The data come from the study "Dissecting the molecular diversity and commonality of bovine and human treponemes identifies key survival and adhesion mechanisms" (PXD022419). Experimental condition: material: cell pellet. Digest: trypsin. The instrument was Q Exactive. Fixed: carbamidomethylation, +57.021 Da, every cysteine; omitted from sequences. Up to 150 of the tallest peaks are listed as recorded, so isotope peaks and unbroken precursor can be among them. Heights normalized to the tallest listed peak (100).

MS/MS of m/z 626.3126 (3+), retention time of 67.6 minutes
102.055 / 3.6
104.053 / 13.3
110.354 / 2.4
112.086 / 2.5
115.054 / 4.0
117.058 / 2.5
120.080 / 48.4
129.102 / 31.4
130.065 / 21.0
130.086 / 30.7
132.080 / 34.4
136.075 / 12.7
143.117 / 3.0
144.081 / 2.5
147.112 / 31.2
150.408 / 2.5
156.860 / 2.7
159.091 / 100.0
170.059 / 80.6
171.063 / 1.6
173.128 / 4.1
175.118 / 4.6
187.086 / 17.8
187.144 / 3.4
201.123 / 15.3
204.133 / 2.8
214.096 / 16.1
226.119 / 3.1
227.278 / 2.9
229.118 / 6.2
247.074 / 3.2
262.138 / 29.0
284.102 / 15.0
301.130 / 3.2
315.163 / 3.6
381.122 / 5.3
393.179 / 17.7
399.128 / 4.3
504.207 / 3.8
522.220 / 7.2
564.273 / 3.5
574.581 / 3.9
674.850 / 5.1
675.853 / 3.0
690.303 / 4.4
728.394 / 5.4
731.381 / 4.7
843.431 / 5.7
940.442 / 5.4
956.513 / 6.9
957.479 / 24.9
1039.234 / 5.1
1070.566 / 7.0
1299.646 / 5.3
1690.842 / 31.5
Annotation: y1 +K at 147.112, y2 +D at 262.138, y3 +M at 393.179, y4 +E at 522.220, y11²⁺ at 674.850, y12²⁺ +L at 731.381, y14 +ND at 1690.842, b2 +WN at 301.130, y1-H2O at 129.102, y1-NH3 at 130.086, y4-H2O at 504.207, b2-NH3 at 284.102, b3-NH3 at 399.128, int. DL-CO at 201.123, int. DL at 229.118, int. MD at 247.074, immonium E at 102.055, immonium M at 104.053, immonium R-NH3 at 112.086, immonium F at 120.080, immonium W at 159.091
Best match: WNDLVRPFDLVEMDK [50%]; else WNDLVRPFDIVEMDK [50%]